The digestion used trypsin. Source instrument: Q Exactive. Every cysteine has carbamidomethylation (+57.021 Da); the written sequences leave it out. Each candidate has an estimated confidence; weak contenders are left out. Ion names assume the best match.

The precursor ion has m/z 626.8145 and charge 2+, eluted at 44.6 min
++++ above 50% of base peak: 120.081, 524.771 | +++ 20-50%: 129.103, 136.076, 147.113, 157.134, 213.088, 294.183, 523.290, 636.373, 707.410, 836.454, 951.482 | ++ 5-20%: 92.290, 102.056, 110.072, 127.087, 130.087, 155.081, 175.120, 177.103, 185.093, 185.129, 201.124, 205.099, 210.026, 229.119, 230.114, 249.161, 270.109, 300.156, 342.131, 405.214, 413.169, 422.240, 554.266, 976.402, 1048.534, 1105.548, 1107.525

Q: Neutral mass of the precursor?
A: The m/z less the proton mass (1.00728), all multiplied by 2, is 1251.614 Da.

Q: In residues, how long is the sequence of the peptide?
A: Its length is 11 residues.

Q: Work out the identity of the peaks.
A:
mz,ion
102.06,imm(E)
120.08,imm(F)
127.09,internal GP-CO
129.10,y(1)-H2O
130.09,y(1)-NH3
147.11,y(1)
155.08,internal GP
157.13,internal AL-CO
177.10,a(2)
185.09,internal PD-CO
185.13,internal AL
205.10,b(2)
213.09,internal PD
230.11,internal TQ
270.11,internal GPD
294.18,y(2)
342.13,internal PDE
405.21,y(3)-NH3
413.17,internal PDEA
422.24,y(3)
523.29,y(4)
524.77,y(9)++
636.37,y(5)
707.41,y(6)
836.45,y(7)
951.48,y(8)
1048.53,y(9)
1105.55,y(10)

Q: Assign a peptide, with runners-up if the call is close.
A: FGPDEALTQFK (0.99)

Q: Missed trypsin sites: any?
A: The peptide contains none.